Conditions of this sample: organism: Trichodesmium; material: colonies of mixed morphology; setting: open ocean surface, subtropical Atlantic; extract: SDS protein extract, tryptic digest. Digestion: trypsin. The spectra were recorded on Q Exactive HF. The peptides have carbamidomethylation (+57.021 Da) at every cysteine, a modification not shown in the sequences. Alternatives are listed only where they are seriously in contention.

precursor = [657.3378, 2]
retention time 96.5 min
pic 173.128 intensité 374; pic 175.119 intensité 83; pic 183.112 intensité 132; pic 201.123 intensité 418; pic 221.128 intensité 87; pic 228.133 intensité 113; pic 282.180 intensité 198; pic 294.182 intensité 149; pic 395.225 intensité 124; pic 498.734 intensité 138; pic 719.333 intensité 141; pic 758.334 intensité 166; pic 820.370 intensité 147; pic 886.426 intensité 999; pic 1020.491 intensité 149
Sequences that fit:
  VTVQPGDTVTFK and a sodium ion in place of a proton (+21.982 Da), position not fixed by the fragments: very likely, 90%
Measured neutral mass: 1312.661 Da
Ions assigned:
ion	m/z
y8	886.426
b2	201.123
a2	173.128
b3-H2O	282.180
b10	1020.491
y2	294.182
b8	820.370
b7	719.333
y9-H2O 2+	498.734
b2-H2O	183.112
y3	395.225
VQ internal	228.133